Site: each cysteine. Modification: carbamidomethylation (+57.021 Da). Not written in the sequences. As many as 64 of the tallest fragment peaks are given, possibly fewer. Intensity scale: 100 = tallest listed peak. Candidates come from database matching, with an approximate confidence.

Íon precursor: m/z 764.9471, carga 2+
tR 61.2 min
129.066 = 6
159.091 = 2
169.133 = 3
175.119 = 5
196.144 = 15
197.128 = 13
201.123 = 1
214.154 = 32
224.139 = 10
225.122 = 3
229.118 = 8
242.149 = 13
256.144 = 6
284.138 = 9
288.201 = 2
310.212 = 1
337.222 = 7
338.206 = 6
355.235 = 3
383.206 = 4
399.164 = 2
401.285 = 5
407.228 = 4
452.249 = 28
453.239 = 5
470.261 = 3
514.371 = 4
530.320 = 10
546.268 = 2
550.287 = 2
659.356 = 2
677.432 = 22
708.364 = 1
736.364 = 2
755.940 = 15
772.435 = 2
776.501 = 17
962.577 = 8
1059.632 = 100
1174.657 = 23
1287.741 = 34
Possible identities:
1. QILDPWVYILLR (prob. 80%)
2. QILDPWVYLLLR (prob. 20%)
Fragment ions (top candidate): 159.091 = immonium W | 175.119 = y1 | 201.123 = internal LD-CO | 214.154 = a2 | 224.139 = b2-H2O | 225.122 = b2-NH3 | 229.118 = internal LD | 242.149 = b2 | 256.144 = internal PW-CO | 284.138 = internal PW | 288.201 = y2 | 337.222 = b3-H2O | 338.206 = b3-NH3 | 355.235 = b3 | 383.206 = internal PWV | 399.164 = internal DPW | 401.285 = y3 | 452.249 = b4-H2O | 470.261 = b4 | 514.371 = y4 | 530.320 = y8^2 | 546.268 = internal PWVY | 550.287 = b5-NH3 | 659.356 = internal PWVYI | 677.432 = y5 | 736.364 = b6-NH3 | 755.940 = p-H2O^2 | 772.435 = internal PWVYIL | 776.501 = y6 | 962.577 = y7 | 1059.632 = y8 | 1174.657 = y9 | 1287.741 = y10

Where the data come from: Biological source: Homo sapiens. Peptides were fragmented with HCD.